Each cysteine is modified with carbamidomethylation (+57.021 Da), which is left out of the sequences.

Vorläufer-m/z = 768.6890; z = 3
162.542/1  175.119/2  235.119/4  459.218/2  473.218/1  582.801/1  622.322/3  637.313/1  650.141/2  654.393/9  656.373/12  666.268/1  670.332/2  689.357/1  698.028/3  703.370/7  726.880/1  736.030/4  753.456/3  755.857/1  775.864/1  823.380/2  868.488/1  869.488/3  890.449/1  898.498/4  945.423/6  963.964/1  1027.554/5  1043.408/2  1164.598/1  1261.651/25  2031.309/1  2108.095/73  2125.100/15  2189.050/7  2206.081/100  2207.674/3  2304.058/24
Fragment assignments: y1 +R at 175.119; y6 at 656.373; y8 +EL at 898.498; y9 +E at 1027.554; y10 +H at 1164.598; y10 2+ at 582.801; y11 +P at 1261.651; y16 3+ at 637.313; b5 at 666.268; b8 +S(+79.97)PI at 1043.408; y11-H2O 2+ at 622.322; b8-H3PO4 at 945.423; b8-H3PO4 2+ at 473.218; b13-H3PO4 2+ at 775.864; precursor-H3PO4 3+ at 736.030; precursor at 2304.058
Suggested sequence: ARS(+79.97)RDS(+79.97)PIPHEELPSPLSR (prob. 0.90)
PTMs: phosphorylation on S3 and phosphorylation on S6 | Chemical formula: C91H152N30O36P2 | Precursor error: -0.4 ppm | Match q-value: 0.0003 | Observed mass: 2303.045 Da | Order not fixed by the main ion series: A1-S3, R4-D5, S6-I8, E12-L13, P14-S18

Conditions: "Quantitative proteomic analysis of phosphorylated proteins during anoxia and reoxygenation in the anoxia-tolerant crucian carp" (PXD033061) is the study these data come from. The sample analysed here came from Carassius carassius. Experimental condition: material: brain; extract: phosphopeptides (TiO2 enrichment). The proteins underwent trypsin digestion. The data come from Q Exactive.